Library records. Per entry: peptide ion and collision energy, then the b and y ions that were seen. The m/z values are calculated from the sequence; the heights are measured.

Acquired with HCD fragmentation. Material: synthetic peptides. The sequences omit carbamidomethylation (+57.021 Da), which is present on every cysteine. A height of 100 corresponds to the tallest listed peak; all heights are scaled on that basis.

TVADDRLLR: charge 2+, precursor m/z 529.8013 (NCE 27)
<175.119, 44>[y1] <201.123, 24>[b2] <272.160, 5>[b3] <279.198, 52>[y4++] <288.203, 4>[y2] <336.711, 100>[y5++] <394.225, 6>[y6++] <401.287, 5>[y3] <429.743, 14>[y7++] <479.277, 4>[y8++]
<502.214, 4>[b5] <557.388, 10>[y4] <771.400, 6>[b7] <858.479, 10>[y7] <884.484, 35>[b8]

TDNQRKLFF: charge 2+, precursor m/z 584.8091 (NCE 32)
<166.086, 41>[y1] <217.082, 41>[b2] <313.155, 100>[y2] <331.125, 6>[b3] <372.193, 15>[b6++] <426.239, 3>[y3] <428.735, 95>[b7++] <459.183, 3>[b4] <476.772, 91>[y7++] <502.270, 94>[b8++]
<534.285, 36>[y8++] <554.334, 6>[y4] <615.284, 18>[b5] <710.435, 16>[y5] <743.379, 64>[b6] <838.493, 21>[y6] <856.464, 62>[b7] <952.536, 30>[y7] <1003.532, 8>[b8] <1067.563, 8>[y8]

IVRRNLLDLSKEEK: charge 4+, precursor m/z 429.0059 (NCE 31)
<147.113, 5>[y1] <213.160, 1>[b2] <251.501, 1>[b6+++] <263.185, 1>[b4++] <267.150, 2>[y4++] <276.155, 4>[y2] <310.666, 4>[y5++] <320.206, 2>[b5++] <327.538, 2>[b8+++] <367.208, 12>[y6++]
<369.261, 1>[b3] <376.748, 4>[b6++] <394.244, 1>[b10+++] <405.198, 6>[y3] <433.290, 4>[b7++] <436.942, 1>[b11+++] <479.956, 7>[b12+++] <481.264, 1>[y8++] <490.804, 100>[b8++] <522.970, 6>[b13+++]
<525.362, 1>[b4] <533.293, 6>[y4] <547.346, 12>[b9++] <590.862, 11>[b10++] <594.827, 1>[y10++] <620.325, 7>[y5] <654.909, 4>[b11++] <719.430, 1>[b12++] <733.409, 1>[y6] <848.436, 1>[y7]

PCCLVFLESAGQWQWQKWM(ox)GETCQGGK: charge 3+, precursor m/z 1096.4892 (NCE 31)
<147.113, 3>[y1] <204.134, 3>[y2] <258.091, 69>[b2] <261.156, 26>[y3] <389.214, 11>[y4] <418.121, 87>[b3] <531.205, 100>[b4] <549.245, 21>[y5] <630.274, 65>[b5] <649.287, 4>[y11++]
<650.293, 31>[y6] <777.342, 27>[b6] <779.335, 10>[y7] <806.356, 7>[y13++] <836.357, 40>[y8] <870.385, 3>[y14++] <890.426, 10>[b7] <963.425, 3>[y15++] <983.392, 18>[y9] <1019.469, 12>[b8]
<1055.965, 11>[y17++] <1059.998, 7>[b17++] <1091.483, 11>[y18++] <1106.501, 18>[b9] <1134.999, 16>[y19++] <1169.471, 28>[y10] <1177.538, 3>[b10] <1234.559, 8>[b11] <1256.063, 12>[y21++] <1297.566, 25>[y11]
<1329.597, 27>[y22++] <1362.618, 12>[b12] <1379.131, 11>[y23++] <1425.625, 4>[y12] <1435.673, 3>[y24++] <1611.704, 4>[y13] <1676.756, 3>[b14]

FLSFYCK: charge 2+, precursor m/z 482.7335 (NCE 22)
<147.113, 1>[y1] <261.160, 29>[b2] <307.143, 3>[y2] <348.192, 3>[b3] <352.657, 1>[y5++] <409.199, 1>[y6++] <470.207, 6>[y3] <617.275, 7>[y4] <704.307, 100>[y5] <817.391, 10>[y6]

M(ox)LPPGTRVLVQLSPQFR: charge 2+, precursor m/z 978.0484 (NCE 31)
<175.119, 76>[y1] <261.127, 14>[b2] <547.299, 24>[y4] <634.331, 18>[y5] <671.901, 14>[y11++] <747.415, 8>[y6] <799.462, 7>[y14++] <847.989, 100>[y15++] <875.473, 28>[y7] <904.531, 54>[y16++]
<974.542, 9>[y8] <1080.623, 6>[b10] <1087.626, 21>[y9] <1186.694, 11>[y10] <1321.766, 7>[b12] <1408.798, 13>[b13]

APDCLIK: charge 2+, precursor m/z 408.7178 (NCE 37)
<147.113, 98>[y1] <169.097, 14>[b2] <260.197, 65>[y2] <284.124, 6>[b3] <373.199, 61>[y6++] <373.281, 24>[y3] <444.155, 8>[b4] <533.312, 51>[y4] <557.239, 2>[b5] <648.339, 100>[y5]
<745.391, 18>[y6]

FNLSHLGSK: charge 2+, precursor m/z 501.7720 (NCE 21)
<147.113, 7>[y1] <234.145, 3>[y2] <262.119, 100>[b2] <291.166, 18>[y3] <371.216, 11>[y7++] <375.203, 20>[b3] <404.250, 9>[y4] <428.238, 36>[y8++] <462.235, 5>[b4] <541.309, 15>[y5]
<599.294, 5>[b5] <628.341, 80>[y6] <712.378, 12>[b6] <741.425, 91>[y7] <769.399, 4>[b7] <855.468, 20>[y8] <856.431, 9>[b8]

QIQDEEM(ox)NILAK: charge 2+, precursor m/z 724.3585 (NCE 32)
<147.113, 55>[y1] <218.150, 100>[y2] <242.150, 55>[b2] <331.234, 93>[y3] <370.208, 14>[b3] <444.318, 18>[y4] <558.361, 34>[y5] <603.787, 7>[y10++] <614.278, 3>[b5] <660.329, 3>[y11++]
<705.396, 34>[y6] <834.439, 47>[y7] <890.356, 3>[b7] <963.482, 47>[y8] <1078.509, 85>[y9] <1206.567, 62>[y10] <1319.651, 2>[y11]

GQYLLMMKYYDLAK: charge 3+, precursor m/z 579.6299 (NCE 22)
<147.113, 1>[y1] <186.087, 34>[b2] <218.150, 1>[y2] <331.234, 2>[y3] <349.151, 5>[b3] <386.697, 1>[y6++] <446.261, 1>[y4] <450.745, 1>[y7++] <462.235, 1>[b4] <516.265, 2>[y8++]
<575.319, 1>[b5] <581.785, 8>[y9++] <609.324, 2>[y5] <638.327, 15>[y10++] <694.869, 20>[y11++] <706.359, 1>[b6] <772.388, 3>[y6] <776.401, 100>[y12++] <837.400, 1>[b7] <840.430, 1>[y13++]
<900.483, 1>[y7] <1031.523, 1>[y8] <1162.563, 1>[y9] <1275.648, 1>[y10]

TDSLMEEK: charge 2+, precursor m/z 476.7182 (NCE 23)
<147.113, 3>[y1] <217.082, 53>[b2] <276.155, 7>[y2] <304.114, 10>[b3] <368.681, 1>[y6++] <405.198, 8>[y3] <417.198, 4>[b4] <426.194, 1>[y7++] <536.238, 29>[y4] <548.238, 2>[b5]
<649.323, 15>[y5] <677.281, 1>[b6] <736.355, 100>[y6] <851.382, 19>[y7]

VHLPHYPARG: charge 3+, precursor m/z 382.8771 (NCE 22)
<200.619, 9>[y4++] <232.140, 1>[y2] <237.135, 20>[b2] <282.150, 10>[y5++] <292.669, 34>[b5++] <303.178, 3>[y3] <350.680, 24>[y6++] <374.200, 14>[b6++] <399.206, 18>[y7++] <400.230, 100>[y4]
<455.748, 23>[y8++] <524.278, 11>[y9++] <563.294, 25>[y5] <584.330, 30>[b5] <700.353, 4>[y6] <747.394, 1>[b6] <797.405, 12>[y7]

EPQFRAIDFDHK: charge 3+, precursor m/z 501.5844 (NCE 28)
<142.589, 1>[y2++] <147.113, 10>[y1] <227.103, 1>[b2] <273.637, 10>[y4++] <284.172, 56>[y2] <331.151, 12>[y5++] <387.693, 6>[y6++] <399.199, 9>[y3] <501.262, 64>[y8++] <546.267, 31>[y4]
<574.796, 100>[y9++] <638.825, 45>[y10++] <661.294, 95>[y5] <678.820, 5>[b11++] <687.352, 5>[y11++] <774.378, 14>[y6] <845.415, 9>[y7] <1219.574, 1>[b10]

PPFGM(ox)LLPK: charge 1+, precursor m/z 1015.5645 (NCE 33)
<195.113, 4>[b2] <244.166, 25>[y2] <342.181, 23>[b3] <357.250, 6>[y3] <399.203, 27>[b4] <470.334, 6>[y4] <546.238, 35>[b5] <659.322, 74>[b6] <674.391, 7>[y6] <772.406, 100>[b7]
<918.512, 10>[y8]